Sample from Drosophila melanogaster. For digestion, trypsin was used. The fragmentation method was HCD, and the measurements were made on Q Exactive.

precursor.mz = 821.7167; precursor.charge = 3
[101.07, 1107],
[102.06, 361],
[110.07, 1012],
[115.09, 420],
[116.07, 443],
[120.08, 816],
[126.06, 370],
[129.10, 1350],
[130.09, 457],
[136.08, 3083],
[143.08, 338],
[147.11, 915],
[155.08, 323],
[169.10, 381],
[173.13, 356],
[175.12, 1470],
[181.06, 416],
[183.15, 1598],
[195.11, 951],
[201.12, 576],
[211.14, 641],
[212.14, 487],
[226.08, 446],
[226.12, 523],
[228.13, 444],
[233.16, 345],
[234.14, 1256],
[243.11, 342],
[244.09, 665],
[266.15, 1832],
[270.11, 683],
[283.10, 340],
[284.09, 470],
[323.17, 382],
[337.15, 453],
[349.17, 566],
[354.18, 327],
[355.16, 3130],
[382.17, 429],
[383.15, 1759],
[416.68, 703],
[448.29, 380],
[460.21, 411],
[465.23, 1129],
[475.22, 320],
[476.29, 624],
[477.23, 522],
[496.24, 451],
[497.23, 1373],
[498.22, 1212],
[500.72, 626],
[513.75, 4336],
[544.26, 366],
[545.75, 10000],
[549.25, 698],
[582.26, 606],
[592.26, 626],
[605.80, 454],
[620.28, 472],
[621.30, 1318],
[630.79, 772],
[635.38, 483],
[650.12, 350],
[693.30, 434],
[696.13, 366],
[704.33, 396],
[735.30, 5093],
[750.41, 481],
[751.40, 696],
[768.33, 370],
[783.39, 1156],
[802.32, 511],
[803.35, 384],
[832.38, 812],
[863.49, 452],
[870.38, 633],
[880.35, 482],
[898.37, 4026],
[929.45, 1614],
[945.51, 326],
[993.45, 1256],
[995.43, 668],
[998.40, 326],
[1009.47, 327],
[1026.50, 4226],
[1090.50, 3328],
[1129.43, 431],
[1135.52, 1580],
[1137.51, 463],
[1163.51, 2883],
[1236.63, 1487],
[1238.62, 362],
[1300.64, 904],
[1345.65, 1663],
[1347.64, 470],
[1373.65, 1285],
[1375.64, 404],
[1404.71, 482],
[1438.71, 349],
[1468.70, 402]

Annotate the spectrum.
175.12 -> y1 +R, 621.30 -> y5, 768.33 -> y6 +M(ox), 993.45 -> y8 +PQ, 497.23 -> y8²⁺, 1090.50 -> y9 +P, 545.75 -> y9²⁺, 1300.64 -> y11 +PL, 783.39 -> y14²⁺ +PPA, 620.28 -> b6, 735.30 -> b7 +D, 898.37 -> b8 +Y, 498.22 -> b9²⁺ +P, 1163.51 -> b11 +PA, 582.26 -> b11²⁺, 630.79 -> b12²⁺ +P, 1373.65 -> b13 +L, 704.33 -> y6-CH4SO, 929.45 -> y8-CH4SO, 465.23 -> y8-CH4SO²⁺, 1026.50 -> y9-CH4SO, 513.75 -> y9-CH4SO²⁺, 1236.63 -> y11-CH4SO, 880.35 -> b8-H2O, 870.38 -> a8, 1135.52 -> a11, 1345.65 -> a13, 169.10 -> int(PA), 183.15 -> int(PL-CO), 195.11 -> int(PP), 211.14 -> int(PL), 226.12 -> int(PQ), 266.15 -> int(PPA), 323.17 -> int(PPQ), 476.29 -> int(PPAPL), 101.07 -> imm. Q, 102.06 -> imm. E, 136.08 -> imm. Y

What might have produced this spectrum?
  GRGGYEDYPPAPLPPQM(ox)PYGER (confidence 99%)